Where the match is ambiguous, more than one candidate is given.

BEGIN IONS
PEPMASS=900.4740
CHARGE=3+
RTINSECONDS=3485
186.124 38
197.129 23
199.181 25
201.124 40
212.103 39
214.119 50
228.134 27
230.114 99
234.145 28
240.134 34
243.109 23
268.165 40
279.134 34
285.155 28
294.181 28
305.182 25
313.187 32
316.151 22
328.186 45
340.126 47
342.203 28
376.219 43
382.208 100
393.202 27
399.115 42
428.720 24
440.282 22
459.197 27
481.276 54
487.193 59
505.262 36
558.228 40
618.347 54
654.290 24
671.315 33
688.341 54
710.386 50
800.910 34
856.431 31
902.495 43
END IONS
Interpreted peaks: 234.145 y2, 305.182 y3, 376.219 y4, 505.262 y5, 618.347 y6, 902.495 y9, 243.109 b2, 688.341 b6, 856.431 b8, 340.126 b3-NH3, 487.193 b4-NH3, 558.228 b5-NH3, 671.315 b6-NH3, 212.103 internal AAS-H2O, 230.114 internal AAS, 268.165 internal PAV, 285.155 internal AVN, 313.187 internal VNV, 316.151 internal DSI, 342.203 internal VLE, 382.208 internal PAVN, 481.276 internal PAVNV
Assignment: QNNFALPAVNVVNTDSINAVLEAASK - 90%
Elemental formula: C117H191N33O40
Monoisotopic mass: 2698.3926 Da
Error: +2.8 ppm
Share of listed intensity explained: 62%
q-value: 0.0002
From protein: Fructose-bisphosphate aldolase (fbaA, A0A191W1B9)
Position in protein: 27-52
Protein's organism: Vibrio anguillarum
Measured neutral mass: 2698.400 Da
Residues whose order the peaks leave open: Q1-N2, N3-L6, P7-A8, V9-I17, N18-V20, S25-K26

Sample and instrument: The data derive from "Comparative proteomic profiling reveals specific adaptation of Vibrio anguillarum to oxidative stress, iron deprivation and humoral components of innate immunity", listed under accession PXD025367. This one is from Vibrio anguillarum. The digesting enzyme was trypsin. Which instrument and fragmentation? Q Exactive and HCD.